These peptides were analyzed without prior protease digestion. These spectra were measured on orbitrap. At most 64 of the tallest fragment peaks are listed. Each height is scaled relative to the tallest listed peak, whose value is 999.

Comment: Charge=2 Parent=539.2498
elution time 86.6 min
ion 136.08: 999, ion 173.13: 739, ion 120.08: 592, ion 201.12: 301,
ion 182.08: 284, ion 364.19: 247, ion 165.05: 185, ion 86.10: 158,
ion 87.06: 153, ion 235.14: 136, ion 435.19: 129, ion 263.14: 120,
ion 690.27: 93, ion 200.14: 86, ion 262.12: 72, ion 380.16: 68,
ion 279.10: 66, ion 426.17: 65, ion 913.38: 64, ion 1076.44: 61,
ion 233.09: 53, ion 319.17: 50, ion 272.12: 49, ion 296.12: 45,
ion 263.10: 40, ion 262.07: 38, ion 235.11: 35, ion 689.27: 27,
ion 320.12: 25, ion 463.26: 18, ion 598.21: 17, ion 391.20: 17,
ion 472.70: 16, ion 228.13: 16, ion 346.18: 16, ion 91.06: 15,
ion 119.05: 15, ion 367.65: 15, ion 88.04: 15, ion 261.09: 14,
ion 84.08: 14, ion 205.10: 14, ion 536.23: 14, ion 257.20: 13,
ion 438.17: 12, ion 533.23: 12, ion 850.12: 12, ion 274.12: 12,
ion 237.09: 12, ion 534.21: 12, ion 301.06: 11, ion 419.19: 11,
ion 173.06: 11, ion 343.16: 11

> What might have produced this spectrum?
1. SLYVGDFNY: almost certain

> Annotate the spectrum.
y1 = 182.08 | y2 = 296.12 | b2 = 201.12 | b3 = 364.19 | b4 = 463.26 | y2-NH3 = 279.10 | y3-NH3 = 426.17 | y5-NH3 = 598.21 | b3-H2O = 346.18 | a2 = 173.13 | internal GD = 173.06 | internal DF-CO = 235.11 | internal YV-CO = 235.14 | internal FN = 262.12 | internal DF = 263.10 | internal YV = 263.14 | internal VGD = 272.12 | internal GDF = 320.12 | internal VGDF = 419.19 | L/I immonium = 86.10 | N immonium = 87.06 | D immonium = 88.04 | F immonium = 120.08 | Y immonium = 136.08

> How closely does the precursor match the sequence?
theoretical_mz=539.2480; error=+3.3 ppm.

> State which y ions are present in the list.
y1 and y2.